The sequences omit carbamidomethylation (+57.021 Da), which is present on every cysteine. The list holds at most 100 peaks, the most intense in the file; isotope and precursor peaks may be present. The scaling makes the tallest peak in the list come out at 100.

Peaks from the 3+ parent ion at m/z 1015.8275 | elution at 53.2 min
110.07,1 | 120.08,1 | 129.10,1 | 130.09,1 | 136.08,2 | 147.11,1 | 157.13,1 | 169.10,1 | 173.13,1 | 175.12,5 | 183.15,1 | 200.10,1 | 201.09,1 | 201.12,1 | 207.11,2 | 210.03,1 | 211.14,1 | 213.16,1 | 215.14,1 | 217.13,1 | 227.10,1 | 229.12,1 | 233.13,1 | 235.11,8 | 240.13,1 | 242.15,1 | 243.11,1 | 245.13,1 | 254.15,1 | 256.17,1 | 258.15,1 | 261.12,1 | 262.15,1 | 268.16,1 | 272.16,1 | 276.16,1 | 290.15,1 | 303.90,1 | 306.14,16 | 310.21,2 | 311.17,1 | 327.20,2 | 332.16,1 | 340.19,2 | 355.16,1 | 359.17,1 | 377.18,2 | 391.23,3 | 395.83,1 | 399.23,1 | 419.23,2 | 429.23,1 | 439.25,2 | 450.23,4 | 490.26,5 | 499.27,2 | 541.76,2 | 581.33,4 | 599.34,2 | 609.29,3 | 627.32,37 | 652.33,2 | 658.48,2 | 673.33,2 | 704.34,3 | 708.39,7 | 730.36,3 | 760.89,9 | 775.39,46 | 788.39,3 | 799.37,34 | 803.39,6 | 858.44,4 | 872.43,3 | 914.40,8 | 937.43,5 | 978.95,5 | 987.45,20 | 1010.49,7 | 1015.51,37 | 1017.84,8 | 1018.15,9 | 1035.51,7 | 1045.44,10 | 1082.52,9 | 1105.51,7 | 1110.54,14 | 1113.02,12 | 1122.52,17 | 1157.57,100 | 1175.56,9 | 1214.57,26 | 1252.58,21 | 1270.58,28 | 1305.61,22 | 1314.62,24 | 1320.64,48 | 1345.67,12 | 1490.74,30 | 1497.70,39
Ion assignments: 175.12 -> y1 +R | 290.15 -> y2 +D | 627.32 -> y5 +HSI | 799.37 -> y7 +GD | 914.40 -> y8 +D | 1045.44 -> y9 +M | 1497.70 -> y13 | 987.45 -> y17(2+) | 1157.57 -> y21(2+) | 1214.57 -> y22(2+) +N | 235.11 -> b2 +YA | 306.14 -> b3 +A | 419.23 -> b4 +I | 490.26 -> b5 +A | 978.95 -> y17-17(2+) | 1305.61 -> y24-17(2+) | 207.11 -> a2 | 391.23 -> a4 | 173.13 -> int SI-28 | 183.15 -> int PI-28 | 200.10 -> int AQ | 201.12 -> int SI | 211.14 -> int PI | 227.10 -> int PE | 229.12 -> int ID | 243.11 -> int QN | 256.17 -> int AAI | 310.21 -> int LVP | 327.20 -> int AAIA | 340.19 -> int PEI | 110.07 -> Imm-H | 136.08 -> Imm-Y
Plausible peptides:
1. YAAIAQNAGLVPIVEPEILMDGDHSIDR with a potassium ion in place of a proton (+37.956 Da) (unlocalised) [highly likely]
From protein: Fructose-bisphosphate aldolase (PPAR00522_LOCUS4779, A0A7S0USX9); Neutral mass: 3044.461 Da

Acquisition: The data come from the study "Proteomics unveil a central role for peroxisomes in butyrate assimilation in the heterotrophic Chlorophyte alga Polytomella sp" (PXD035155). The origin of the sample is Polytomella sp. SAG 198.80. Recorded for this sample: strain: SAG 198.80; material: cells; medium: HBP medium with butyrate (1 gC/L); time: exponential growth phase. Digestion enzyme: trypsin. Measured on Q Exactive HF.